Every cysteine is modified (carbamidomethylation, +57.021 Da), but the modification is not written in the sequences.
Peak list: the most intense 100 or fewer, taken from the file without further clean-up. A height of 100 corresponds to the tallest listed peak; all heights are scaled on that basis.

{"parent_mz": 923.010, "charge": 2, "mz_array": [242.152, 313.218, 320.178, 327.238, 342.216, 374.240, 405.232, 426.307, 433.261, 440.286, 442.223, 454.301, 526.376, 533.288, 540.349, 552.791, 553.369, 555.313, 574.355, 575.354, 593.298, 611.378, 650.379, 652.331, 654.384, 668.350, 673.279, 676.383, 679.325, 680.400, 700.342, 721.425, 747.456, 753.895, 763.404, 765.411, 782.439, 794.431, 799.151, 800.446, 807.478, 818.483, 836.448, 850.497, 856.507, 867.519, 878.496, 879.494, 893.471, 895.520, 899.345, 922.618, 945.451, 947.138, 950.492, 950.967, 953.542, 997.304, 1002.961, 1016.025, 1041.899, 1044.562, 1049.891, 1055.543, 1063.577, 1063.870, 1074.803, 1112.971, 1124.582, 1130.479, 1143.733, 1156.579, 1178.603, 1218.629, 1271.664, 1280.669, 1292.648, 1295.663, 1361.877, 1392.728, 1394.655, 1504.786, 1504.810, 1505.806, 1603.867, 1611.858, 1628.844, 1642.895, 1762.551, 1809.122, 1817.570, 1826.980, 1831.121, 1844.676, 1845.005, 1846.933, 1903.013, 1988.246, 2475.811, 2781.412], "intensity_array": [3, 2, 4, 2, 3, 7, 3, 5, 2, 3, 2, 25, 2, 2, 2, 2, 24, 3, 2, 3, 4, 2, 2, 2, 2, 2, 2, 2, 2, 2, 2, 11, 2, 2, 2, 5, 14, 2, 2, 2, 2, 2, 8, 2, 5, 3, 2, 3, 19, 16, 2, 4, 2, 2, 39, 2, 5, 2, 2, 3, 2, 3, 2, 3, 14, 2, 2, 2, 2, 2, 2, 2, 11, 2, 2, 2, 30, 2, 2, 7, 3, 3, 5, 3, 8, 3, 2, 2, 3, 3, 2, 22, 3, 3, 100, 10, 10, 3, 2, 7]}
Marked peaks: b3 = 242.152; y4 = 374.240; a5 = 426.307; b5 = 454.301; b6 = 553.369; y5 = 574.355; b7-17 = 650.379; y6 = 721.425; b8-17 = 765.411; b8 = 782.439; y7 = 836.448; b9-17 = 878.496; y8 = 893.471; b9 = 895.520; y9 = 950.492; y10 = 1063.577; b12 = 1124.582; y11 = 1178.603; b13 = 1271.664; y12 = 1292.648; y14 = 1504.810; y14+i = 1505.806; y15 = 1603.867; precursor = 1845.005
Sequences that fit:
- GALVIVNDLGGDFK[Lactyl]GIGK, 90%
Elemental formula: C83H137N21O26 | Calculated mass: 1844.0044 Da | Explained intensity: 61% | Bond coverage: 12 of 17 | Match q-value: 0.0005 | Protein match: Peroxisomal multifunctional enzyme type 2 (Hsd17b4, P51660) | Protein positions: 33-50 | Order taken from the database: G1-L3, G15-K18

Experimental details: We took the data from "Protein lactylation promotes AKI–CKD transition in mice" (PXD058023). Origin (species): Mus musculus. Kidney tissue ground in liquid nitrogen and lysed in 8 M urea with deacetylase inhibitors (NAM, TSA). Proteins reduced with DTT, alkylated with iodoacetamide and digested with trypsin. Lactyl-lysine peptides enriched, analysed by LC-MS/MS on a timsTOF Pro. The protease used was trypsin. Instrument | timsTOF Pro. Multiply charged fragments may be listed at their singly charged m/z, since the data were charge-deconvoluted.